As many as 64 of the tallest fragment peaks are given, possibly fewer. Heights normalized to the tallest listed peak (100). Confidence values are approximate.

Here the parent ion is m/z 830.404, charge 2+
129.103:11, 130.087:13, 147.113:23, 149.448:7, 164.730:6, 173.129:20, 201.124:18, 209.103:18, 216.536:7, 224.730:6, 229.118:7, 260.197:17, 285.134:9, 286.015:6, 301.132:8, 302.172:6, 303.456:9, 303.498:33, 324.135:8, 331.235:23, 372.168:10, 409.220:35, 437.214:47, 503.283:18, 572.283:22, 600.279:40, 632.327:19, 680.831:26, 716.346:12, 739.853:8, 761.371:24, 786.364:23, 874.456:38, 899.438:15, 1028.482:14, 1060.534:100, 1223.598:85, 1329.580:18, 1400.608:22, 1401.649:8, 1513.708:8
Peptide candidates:
* IDAHYWLEEGDALK - 99%
Modifications: none
Bond coverage: 11 of 13
Order taken from the database: I1-D2, G10-D11
Fragment annotation: y1-H2O at 129.103 | y1-NH3 at 130.087 | y1 at 147.113 | a2 at 201.124 | internal AH at 209.103 | b2 at 229.118 | y2 at 260.197 | internal HY at 301.132 | y3 at 331.235 | internal AHY at 372.168 | a4 at 409.220 | b4 at 437.214 | y5 at 503.283 | a5 at 572.283 | b5 at 600.279 | y6 at 632.327 | y11++ at 680.831 | y12++ at 716.346 | y7 at 761.371 | b6 at 786.364 | y8 at 874.456 | b7 at 899.438 | b8 at 1028.482 | y9 at 1060.534 | y10 at 1223.598 | b11 at 1329.580 | b12 at 1400.608 | b13 at 1513.708

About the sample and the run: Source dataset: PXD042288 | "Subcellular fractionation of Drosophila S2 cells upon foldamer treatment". Source species: Drosophila melanogaster. Cells were separated with a subcellular protein fractionation kit with an adapted MNase step, then digested by iST with SP3. Peptides were run on nanoLC C18 with a 50-min gradient and DDA on a Q Exactive HF or Orbitrap Exploris 480. The enzyme used for digestion was trypsin. The instrument was Q Exactive HF, and the fragmentation method was HCD.